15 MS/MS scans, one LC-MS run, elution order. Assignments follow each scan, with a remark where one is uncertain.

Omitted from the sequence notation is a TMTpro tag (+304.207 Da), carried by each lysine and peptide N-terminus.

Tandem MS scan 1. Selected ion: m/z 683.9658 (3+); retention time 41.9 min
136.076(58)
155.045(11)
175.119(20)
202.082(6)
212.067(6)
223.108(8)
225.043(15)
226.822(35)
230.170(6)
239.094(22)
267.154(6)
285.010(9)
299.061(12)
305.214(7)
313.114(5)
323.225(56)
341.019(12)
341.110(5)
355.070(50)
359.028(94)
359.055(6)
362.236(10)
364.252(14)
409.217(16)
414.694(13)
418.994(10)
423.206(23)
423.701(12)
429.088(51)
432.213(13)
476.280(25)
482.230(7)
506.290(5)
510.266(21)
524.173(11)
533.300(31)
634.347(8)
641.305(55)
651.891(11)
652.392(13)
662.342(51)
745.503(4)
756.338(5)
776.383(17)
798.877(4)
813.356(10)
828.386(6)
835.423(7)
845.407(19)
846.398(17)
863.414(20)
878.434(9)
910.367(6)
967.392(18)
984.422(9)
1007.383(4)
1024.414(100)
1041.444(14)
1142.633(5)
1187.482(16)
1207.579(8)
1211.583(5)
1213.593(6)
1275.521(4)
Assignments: none made
Call: no confident match

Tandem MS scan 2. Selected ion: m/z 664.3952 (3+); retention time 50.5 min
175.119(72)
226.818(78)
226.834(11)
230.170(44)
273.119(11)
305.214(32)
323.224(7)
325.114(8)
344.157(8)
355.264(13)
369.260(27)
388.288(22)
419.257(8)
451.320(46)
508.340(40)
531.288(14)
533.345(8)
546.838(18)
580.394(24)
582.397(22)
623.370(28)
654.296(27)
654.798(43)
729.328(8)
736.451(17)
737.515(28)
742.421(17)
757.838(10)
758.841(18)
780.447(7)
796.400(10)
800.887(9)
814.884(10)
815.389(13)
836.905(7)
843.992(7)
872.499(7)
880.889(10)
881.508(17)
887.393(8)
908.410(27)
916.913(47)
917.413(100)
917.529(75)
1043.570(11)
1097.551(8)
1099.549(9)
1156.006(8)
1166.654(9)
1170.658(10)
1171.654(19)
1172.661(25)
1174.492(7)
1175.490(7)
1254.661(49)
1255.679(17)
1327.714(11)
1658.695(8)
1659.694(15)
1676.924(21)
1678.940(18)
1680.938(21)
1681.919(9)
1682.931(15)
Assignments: y_1 +K = 451.320 | y_2 +G = 508.340 | y_3 +N(deam) = 623.370 | y_4 +L = 736.451 | y_7 +SGY = 1043.570 | y_9 +PN = 1254.661 | b_1 +K = 737.515 | b_1^2 = 369.260 | b_5^2 = 546.838 | b_8^2 +YLN(deam) = 742.421 | whole tag = 305.214
Call: KPNSGYLN(deam)GK (99%)
Mods: deamidation on N8
Formula: C71[13C]21H150N16[15N]6O25
Backbone bonds with an ion: 7 of 9
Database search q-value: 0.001
Order not shown by the fragments: P2-N3, S4-G5

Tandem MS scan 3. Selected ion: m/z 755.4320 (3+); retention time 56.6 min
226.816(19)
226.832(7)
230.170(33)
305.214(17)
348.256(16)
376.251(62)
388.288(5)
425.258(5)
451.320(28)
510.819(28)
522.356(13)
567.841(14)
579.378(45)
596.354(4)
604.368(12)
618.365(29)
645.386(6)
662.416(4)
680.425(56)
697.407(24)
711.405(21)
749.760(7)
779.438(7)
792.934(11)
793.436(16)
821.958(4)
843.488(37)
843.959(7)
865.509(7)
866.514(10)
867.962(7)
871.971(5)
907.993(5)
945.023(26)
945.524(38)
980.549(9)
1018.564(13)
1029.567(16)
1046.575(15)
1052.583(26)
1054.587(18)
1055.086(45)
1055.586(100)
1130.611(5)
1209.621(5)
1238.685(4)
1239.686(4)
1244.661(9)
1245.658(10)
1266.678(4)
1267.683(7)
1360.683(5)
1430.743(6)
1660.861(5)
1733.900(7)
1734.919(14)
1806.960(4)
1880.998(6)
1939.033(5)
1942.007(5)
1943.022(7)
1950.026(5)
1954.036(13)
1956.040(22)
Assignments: y_1 +K = 451.320 | y_2 +A = 522.356 | y_3 +G = 579.378 | y_4 +T = 680.425 | y_5 +Y = 843.488 | y_6 +W = 1029.567 | y_7 +T = 1130.611 | y_8 +N = 1244.661 | y_11^2 +PKD = 945.023 | b_1 +A = 376.251 | b_4^2 +PKD = 510.819 | b_5^2 +N = 567.841 | b_6^2 +T = 618.365 | b_7^2 +W = 711.405 | b_8^2 +Y = 792.934 | b_10^2 +TG = 871.971 | y_4-18 = 662.416 | a_1 = 348.256 | p-17^3 = 749.760 | int. PKD = 645.386 | whole tag = 305.214 | b_8^2 isotope = 793.436 | y_11^2 isotope = 945.524 | y_8 isotope = 1245.658
Call: APKDNTWYTGAK (99%)
Mods: only the fixed ones
Formula: C85[13C]21H165N19[15N]6O28
Backbone bonds with an ion: 9 of 11
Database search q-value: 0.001
Order not shown by the fragments: P2-D4

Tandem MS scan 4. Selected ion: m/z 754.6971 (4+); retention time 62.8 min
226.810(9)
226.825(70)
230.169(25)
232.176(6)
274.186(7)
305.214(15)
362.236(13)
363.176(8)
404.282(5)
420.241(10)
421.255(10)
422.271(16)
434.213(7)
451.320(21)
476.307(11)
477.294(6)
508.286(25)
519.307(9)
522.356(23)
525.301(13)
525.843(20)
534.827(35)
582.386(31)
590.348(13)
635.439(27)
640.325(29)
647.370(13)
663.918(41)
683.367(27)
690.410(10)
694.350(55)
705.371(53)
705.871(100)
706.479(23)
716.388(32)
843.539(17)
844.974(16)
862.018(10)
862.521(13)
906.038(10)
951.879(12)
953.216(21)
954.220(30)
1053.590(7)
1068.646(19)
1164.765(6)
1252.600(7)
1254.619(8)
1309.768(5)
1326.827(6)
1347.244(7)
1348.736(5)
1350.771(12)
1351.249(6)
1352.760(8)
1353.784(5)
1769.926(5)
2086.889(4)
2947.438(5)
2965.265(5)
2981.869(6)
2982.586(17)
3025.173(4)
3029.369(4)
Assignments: y_1 +K = 451.320 | y_2 +A = 522.356 | y_3 +L = 635.439 | y_4 +A = 706.479 | y_5 +H = 843.539 | y_5^2 = 422.271 | y_7 +PQ = 1068.646 | y_7^2 = 534.827 | y_13^2 = 844.974 | b_1 +V = 404.282 | b_2 +D = 519.307 | b_3^2 +K = 476.307 | b_4^2 +V = 525.843 | b_5^2 +I = 582.386 | b_6 +Y = 1326.827 | b_6^2 = 663.918 | b_10^2 = 862.018 | int. HPQ = 363.176 | int. PQHA = 434.213 | whole tag = 305.214 | b_10^2 isotope = 862.521
Call: VDKVIYPGLESHPQHALAK picked at isotope +1 (99%)
Mods: only the fixed ones
Formula: C120[13C]21H227N29[15N]6O36
Backbone bonds with an ion: 13 of 18
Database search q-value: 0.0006
Order not shown by the fragments: P7-E10, S11-H12, P13-Q14

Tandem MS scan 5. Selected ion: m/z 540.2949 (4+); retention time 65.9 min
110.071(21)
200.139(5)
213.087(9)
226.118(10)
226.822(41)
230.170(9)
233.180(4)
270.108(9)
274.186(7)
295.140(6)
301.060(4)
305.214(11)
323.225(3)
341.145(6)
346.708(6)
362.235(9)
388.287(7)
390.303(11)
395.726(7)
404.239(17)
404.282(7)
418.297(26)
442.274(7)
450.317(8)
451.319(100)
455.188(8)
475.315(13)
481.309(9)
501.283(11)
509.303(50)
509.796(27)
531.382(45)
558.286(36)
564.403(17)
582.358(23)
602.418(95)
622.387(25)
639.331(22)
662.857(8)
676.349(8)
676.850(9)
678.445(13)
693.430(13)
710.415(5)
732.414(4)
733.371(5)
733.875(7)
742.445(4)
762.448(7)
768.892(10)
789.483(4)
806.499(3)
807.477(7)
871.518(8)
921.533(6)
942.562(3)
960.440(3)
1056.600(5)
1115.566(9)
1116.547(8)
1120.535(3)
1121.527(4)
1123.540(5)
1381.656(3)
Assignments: y_1 +K = 451.319 | y_2 +M = 582.358 | y_3 +Q = 710.415 | y_4 +P = 807.477 | y_4^2 = 404.239 | y_8^2 = 639.331 | y_10^2 +ST = 733.371 | y_11^2 +A = 768.892 | b_1 +G = 362.235 | b_2 +F = 509.303 | b_3 +L = 622.387 | b_4 +A = 693.430 | b_8 = 1115.566 | b_10^2 +VH = 676.349 | y_4-17^2 = 395.726 | b_5-18 = 762.448 | a_2 = 481.309 | H immonium = 110.071 | whole tag = 305.214 | b_10^2 isotope = 676.850 | y_10^2 isotope = 733.875
Call: GFLASTPDVHPQMK, carrying a sodium ion in place of a proton (+21.982 Da) at an undetermined site (90%)

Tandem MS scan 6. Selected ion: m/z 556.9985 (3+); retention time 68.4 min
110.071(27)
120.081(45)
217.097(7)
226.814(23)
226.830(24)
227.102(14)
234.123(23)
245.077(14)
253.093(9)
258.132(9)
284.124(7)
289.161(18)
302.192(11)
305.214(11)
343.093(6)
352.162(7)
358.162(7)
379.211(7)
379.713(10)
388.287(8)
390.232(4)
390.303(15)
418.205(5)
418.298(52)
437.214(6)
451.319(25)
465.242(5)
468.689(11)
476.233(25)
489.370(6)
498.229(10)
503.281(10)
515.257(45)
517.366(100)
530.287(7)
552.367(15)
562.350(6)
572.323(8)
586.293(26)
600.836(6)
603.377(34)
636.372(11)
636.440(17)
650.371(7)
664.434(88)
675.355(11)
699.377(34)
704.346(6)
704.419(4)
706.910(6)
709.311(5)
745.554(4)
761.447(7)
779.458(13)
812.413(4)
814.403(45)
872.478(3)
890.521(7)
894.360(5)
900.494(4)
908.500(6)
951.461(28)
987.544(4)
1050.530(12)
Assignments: y_1 +K = 451.319 | y_2 +T = 552.367 | y_5 +GTS(-h2o) = 779.458 | y_5^2 = 390.232 | y_6 +E = 908.500 | y_7^2 +P = 503.281 | b_1 +I = 418.298 | b_2 +V = 517.366 | b_3 +F = 664.434 | b_5 +PE = 890.521 | y_3-18 = 603.377 | y_3-18^2 = 302.192 | y_4-18 = 704.419 | y_5-18 = 761.447 | y_7-18 = 987.544 | a_1 = 390.303 | a_2 = 489.370 | a_3 = 636.440 | int. PE = 227.102 | int. PEG = 284.124 | F immonium = 120.081 | whole tag = 305.214
Call: IVFPEGTS(-h2o)TK (75%); or IVFPEGT(-h2o)STK (10%)
Same sequence; the site is what is uncertain.

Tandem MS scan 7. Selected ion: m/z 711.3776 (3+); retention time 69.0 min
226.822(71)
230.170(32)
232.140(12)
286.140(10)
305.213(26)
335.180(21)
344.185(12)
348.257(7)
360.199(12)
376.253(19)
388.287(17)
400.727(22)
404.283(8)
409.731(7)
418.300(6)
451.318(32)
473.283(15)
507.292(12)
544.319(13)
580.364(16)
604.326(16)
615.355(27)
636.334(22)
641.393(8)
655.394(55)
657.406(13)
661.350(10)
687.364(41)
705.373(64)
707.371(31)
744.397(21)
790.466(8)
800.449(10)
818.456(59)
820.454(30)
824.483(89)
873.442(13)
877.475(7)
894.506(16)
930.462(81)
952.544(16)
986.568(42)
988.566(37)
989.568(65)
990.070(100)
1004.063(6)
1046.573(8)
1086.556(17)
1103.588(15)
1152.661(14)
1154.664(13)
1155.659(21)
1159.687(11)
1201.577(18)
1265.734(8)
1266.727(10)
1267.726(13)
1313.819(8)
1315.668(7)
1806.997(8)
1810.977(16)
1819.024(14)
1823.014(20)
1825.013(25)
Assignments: y_2 +GR = 232.140 | y_3 +Q = 360.199 | y_4 +I = 473.283 | y_5 +A = 544.319 | y_6 +A = 615.355 | y_7 +E = 744.397 | y_8 +E = 873.442 | y_9 +G = 930.462 | y_11 +GV = 1086.556 | y_12 +D = 1201.577 | b_3 +D(-h2o)TT = 604.326 | b_4 +T = 705.373 | b_5 +I = 818.456 | b_7 +ID = 1046.573 | b_8 +G = 1103.588 | b_4-18 = 687.364 | b_5-18 = 800.449 | a_5 = 790.466 | int. IDG = 286.140 | whole tag = 305.213
Call: D(-h2o)TTTIIDGVGEEAAIQGR (25%); or DTTT(-h2o)IIDGVGEEAAIQGR (25%); or DT(-h2o)TTIIDGVGEEAAIQGR (20%); or DTT(-h2o)TIIDGVGEEAAIQGR (20%)
Same sequence; the site is what is uncertain.

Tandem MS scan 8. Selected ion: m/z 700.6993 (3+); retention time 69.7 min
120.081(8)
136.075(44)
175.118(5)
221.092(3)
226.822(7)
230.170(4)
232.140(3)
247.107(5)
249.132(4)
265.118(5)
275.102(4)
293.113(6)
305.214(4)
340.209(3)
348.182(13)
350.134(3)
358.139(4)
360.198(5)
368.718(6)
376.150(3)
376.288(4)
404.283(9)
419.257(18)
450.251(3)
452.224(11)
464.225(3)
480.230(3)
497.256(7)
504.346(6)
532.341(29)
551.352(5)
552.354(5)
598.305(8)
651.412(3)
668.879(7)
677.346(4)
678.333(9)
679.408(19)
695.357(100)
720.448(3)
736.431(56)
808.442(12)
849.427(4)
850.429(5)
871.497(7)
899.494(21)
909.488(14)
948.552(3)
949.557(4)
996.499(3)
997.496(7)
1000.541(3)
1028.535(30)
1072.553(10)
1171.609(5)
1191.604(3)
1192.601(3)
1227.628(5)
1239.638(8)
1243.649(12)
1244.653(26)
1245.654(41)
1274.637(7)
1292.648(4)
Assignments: y_1 +R = 175.118 | y_2 +G = 232.140 | y_3 +Q = 360.198 | y_4 +H = 497.256 | y_4^2 = 249.132 | y_5 +T = 598.305 | y_6 +P = 695.357 | y_6^2 = 348.182 | y_7 +I = 808.442 | y_8 +T = 909.488 | y_9 +Y = 1072.553 | b_1 +N = 419.257 | b_2 +I = 532.341 | b_3 +F = 679.408 | b_4 +G = 736.431 | b_5 +Y = 899.494 | b_6 +Q(deam) = 1028.535 | b_7 +Y = 1191.604 | b_8 +T = 1292.648 | y_4-17 = 480.230 | y_6-18 = 677.346 | y_6-17 = 678.333 | b_8-18 = 1274.637 | a_2 = 504.346 | a_3 = 651.412 | a_5 = 871.497 | a_6 = 1000.541 | int. GY = 221.092 | int. YT-18 = 247.107 | int. YT = 265.118 | int. YQ(deam) = 293.113 | int. GYQ(deam) = 350.134 | int. PTHQ = 464.225 | F immonium = 120.081 | Y immonium = 136.075 | whole tag = 305.214 | b_7 isotope = 1192.601
Call: NIFGYQ(deam)YTIPTHQGR (99%)
Mods: deamidation on Q6
Formula: C90[13C]7H143N23[15N]2O27
Backbone bonds with an ion: 14 of 14
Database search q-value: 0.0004
Order not shown by the fragments: none

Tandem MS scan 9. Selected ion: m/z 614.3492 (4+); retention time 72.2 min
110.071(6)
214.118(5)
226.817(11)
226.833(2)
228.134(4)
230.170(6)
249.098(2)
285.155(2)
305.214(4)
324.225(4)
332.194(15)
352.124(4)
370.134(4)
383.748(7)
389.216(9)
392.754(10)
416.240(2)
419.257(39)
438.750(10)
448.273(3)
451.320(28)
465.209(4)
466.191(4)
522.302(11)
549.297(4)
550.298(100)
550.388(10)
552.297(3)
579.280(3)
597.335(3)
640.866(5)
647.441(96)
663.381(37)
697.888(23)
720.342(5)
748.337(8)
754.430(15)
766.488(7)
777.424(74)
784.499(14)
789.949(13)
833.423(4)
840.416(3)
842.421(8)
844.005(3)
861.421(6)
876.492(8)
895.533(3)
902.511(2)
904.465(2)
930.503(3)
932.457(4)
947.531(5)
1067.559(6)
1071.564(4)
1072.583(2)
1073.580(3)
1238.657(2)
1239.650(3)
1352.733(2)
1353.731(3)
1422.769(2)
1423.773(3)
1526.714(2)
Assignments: y_1 +K = 451.320 | y_2 +V = 550.388 | y_3 +P = 647.441 | y_3^2 = 324.225 | y_4 +H = 784.499 | y_4^2 = 392.754 | y_5 +Q(-nh3) = 895.533 | y_5^2 = 448.273 | y_9^2 = 640.866 | y_10^2 +N = 697.888 | y_11^2 +L = 754.430 | y_12^2 +A = 789.949 | b_1 +N = 419.257 | b_2 +M = 550.298 | b_3 +I = 663.381 | b_4 +N = 777.424 | b_5 +V = 876.492 | b_6 +A = 947.531 | y_4-18 = 766.488 | b_6-17 = 930.503 | a_2 = 522.302 | int. NV = 214.118 | int. IN = 228.134 | int. Q(-nh3)H = 249.098 | int. NVA = 285.155 | H immonium = 110.071 | whole tag = 305.214
Call: NMINVALNNGTLQ(-nh3)HPVK (50%); or NMINVALNN(-nh3)GTLQHPVK (20%); or none of these (30%)
Same sequence; the site is what is uncertain.

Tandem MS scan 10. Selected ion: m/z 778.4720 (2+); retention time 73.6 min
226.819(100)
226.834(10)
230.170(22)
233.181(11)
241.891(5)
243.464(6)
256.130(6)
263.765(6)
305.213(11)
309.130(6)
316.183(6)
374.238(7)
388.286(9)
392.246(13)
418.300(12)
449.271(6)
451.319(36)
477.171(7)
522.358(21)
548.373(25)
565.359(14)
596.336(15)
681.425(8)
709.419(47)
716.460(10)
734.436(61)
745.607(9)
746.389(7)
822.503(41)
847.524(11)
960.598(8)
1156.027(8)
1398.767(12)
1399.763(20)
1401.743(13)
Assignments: y_1 +K = 451.319 | y_2 +A = 522.358 | y_4 +PN(deam) = 734.436 | y_5 +I = 847.524 | y_6 +L = 960.598 | b_1 +S = 392.246 | b_2 +G = 449.271 | b_3 +F = 596.336 | b_4 +L = 709.419 | b_5 +I = 822.503 | a_4 = 681.425 | whole tag = 305.213
Call: SGFLIPN(deam)AK (95%)
Mods: deamidation on N7
Formula: C60[13C]14H120N12[15N]4O19
Backbone bonds with an ion: 7 of 8
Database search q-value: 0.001
Order not shown by the fragments: P6-N7

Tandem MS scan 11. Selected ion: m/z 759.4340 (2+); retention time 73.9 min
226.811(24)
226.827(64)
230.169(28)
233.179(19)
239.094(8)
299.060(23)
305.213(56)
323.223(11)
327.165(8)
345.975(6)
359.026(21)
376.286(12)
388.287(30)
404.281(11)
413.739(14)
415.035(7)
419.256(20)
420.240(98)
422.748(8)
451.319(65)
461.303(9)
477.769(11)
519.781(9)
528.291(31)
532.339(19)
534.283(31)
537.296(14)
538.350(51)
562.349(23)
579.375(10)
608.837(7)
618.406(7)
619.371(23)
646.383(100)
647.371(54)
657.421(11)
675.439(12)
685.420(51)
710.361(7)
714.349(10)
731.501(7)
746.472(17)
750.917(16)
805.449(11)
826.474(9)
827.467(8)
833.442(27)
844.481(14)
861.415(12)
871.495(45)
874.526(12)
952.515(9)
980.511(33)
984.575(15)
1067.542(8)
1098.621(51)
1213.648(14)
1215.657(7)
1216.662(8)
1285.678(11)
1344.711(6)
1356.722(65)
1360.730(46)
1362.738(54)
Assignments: y_1 +K = 451.319 | y_2 +S = 538.350 | y_3 +F = 685.420 | y_4 +W = 871.495 | y_5 +I = 984.575 | y_6 +N = 1098.621 | b_1 +N(deam) = 420.240 | b_2 +N = 534.283 | b_3 +I = 647.371 | b_4 +W = 833.442 | b_5 +F = 980.511 | b_6 +S = 1067.542 | a_3 = 619.371 | a_4 = 805.449 | a_5 = 952.515 | p-17^2 = 750.917 | whole tag = 305.213
Call: N(deam)NIWFSK (95%)
Mods: deamidation on N1
Formula: C59[13C]14H110N12[15N]4O18
Backbone bonds with an ion: 6 of 6
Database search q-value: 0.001
Order not shown by the fragments: none

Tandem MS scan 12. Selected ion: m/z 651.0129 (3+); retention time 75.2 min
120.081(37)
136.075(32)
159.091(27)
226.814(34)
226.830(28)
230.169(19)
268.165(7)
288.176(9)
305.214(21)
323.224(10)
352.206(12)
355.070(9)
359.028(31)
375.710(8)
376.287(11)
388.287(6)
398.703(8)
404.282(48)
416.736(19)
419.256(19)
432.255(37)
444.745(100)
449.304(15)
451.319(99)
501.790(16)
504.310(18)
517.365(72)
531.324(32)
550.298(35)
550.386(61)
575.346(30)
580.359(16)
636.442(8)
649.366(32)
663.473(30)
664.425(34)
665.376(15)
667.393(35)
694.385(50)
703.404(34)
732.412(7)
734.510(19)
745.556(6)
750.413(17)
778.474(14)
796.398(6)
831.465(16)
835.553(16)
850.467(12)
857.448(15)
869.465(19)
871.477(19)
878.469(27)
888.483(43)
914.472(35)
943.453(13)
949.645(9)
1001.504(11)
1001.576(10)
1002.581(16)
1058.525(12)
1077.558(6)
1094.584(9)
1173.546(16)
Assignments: y_4 = 432.255 | y_5 +V = 531.324 | y_6 +Y = 694.385 | y_7 +Y = 857.448 | y_8 +G = 914.472 | y_9 +S = 1001.504 | y_10 +G = 1058.525 | y_11 +N(deam) = 1173.546 | b_1 +V = 404.282 | b_2 +L = 517.365 | b_4 +FN = 778.474 | b_8 = 1094.584 | b_8-17 = 1077.558 | a_1 = 376.287 | a_3 = 636.442 | F immonium = 120.081 | Y immonium = 136.075 | whole tag = 305.214
Call: VLFNN(deam)GSGYYVGTVR (90%)
Mods: deamidation on N5
Formula: C83[13C]7H136N20[15N]2O26
Backbone bonds with an ion: 10 of 14
Order not shown by the fragments: F3-N4, G12-R15

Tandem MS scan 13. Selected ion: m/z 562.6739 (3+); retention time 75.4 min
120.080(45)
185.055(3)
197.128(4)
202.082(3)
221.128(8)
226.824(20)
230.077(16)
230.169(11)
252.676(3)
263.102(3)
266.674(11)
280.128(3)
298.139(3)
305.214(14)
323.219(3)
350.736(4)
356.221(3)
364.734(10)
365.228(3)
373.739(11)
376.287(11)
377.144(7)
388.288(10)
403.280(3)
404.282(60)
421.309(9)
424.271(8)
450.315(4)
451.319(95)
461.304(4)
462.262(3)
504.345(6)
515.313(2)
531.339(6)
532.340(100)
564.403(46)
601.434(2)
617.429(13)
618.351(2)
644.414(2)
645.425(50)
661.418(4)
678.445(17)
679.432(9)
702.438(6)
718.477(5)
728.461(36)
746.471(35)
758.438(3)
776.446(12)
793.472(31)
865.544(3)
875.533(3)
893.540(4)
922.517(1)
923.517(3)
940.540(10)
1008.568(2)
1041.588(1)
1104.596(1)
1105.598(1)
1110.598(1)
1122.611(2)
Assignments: y_1 +K = 451.319 | y_2 +L = 564.403 | y_3 +N = 678.445 | y_4 +N(deam) = 793.472 | y_5 +F = 940.540 | y_6 +T = 1041.588 | b_1 +V = 404.282 | b_2 +Q = 532.340 | b_3 +L = 645.425 | b_4 +T = 746.471 | b_5 +F = 893.540 | b_6 +N(deam) = 1008.568 | b_7 +N = 1122.611 | y_3-17 = 661.418 | y_4-17 = 776.446 | y_5-17 = 923.517 | y_5-17^2 = 462.262 | b_2-17 = 515.313 | b_4-18 = 728.461 | b_5-18 = 875.533 | b_7-18 = 1104.596 | a_1 = 376.287 | a_2 = 504.345 | a_3 = 617.429 | a_4 = 718.477 | a_5 = 865.544 | int. N(deam)N-28 = 202.082 | int. N(deam)N = 230.077 | int. FN(deam) = 263.102 | int. FN(deam)N = 377.144 | F immonium = 120.080 | whole tag = 305.214 | b_7-18 isotope = 1105.598
Call: VQLTFN(deam)NLK (80%); or VQITFN(deam)NLK (15%); or VQLTFNN(deam)LK (5%)

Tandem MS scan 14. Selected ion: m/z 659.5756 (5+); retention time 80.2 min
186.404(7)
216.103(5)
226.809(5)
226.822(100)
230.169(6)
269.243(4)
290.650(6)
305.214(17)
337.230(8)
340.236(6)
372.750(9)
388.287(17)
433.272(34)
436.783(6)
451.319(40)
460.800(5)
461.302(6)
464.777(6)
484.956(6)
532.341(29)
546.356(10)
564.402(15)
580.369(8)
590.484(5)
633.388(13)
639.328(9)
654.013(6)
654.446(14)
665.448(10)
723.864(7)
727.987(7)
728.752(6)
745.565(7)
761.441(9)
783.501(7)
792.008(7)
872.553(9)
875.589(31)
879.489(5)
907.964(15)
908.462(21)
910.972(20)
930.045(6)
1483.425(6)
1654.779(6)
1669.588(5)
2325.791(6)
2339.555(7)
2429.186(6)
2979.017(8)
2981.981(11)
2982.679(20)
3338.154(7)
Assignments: y_1 +K = 451.319 | y_2 +L = 564.402 | y_3 +T = 665.448 | y_5 +PL = 875.589 | y_6^2 +K = 654.446 | y_7^2 +F = 727.987 | y_8^2 +Q = 792.008 | b_1 +Q = 433.272 | b_2 +V = 532.341 | b_3 +T = 633.388 | b_4 +Q = 761.441 | y_8-17^2 = 783.501 | whole tag = 305.214
Call: QVTQN(deam)GTATQETFQFKPLTLK (80%); or QVTQNGTATQ(deam)ETFQFKPLTLK (5%)

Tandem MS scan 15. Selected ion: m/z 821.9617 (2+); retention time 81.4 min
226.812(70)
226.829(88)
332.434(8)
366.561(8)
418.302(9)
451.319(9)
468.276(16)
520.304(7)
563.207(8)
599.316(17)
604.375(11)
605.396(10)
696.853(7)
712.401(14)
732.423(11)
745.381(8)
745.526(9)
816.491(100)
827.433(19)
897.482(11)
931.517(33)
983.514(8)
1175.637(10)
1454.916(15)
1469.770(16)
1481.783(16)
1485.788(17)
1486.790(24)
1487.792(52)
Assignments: y_8 = 816.491 | y_9 +N(deam) = 931.517 | y_11 +MI = 1175.637 | b_1 +Y = 468.276 | b_2 +M = 599.316 | b_3 +I = 712.401 | b_4 +N(deam) = 827.433 | b_6 +GV = 983.514
Call: YMIN(deam)GVLTLASR (80%); or none of these (20%)

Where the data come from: Digested with trypsin. Instrument | Orbitrap Fusion Lumos.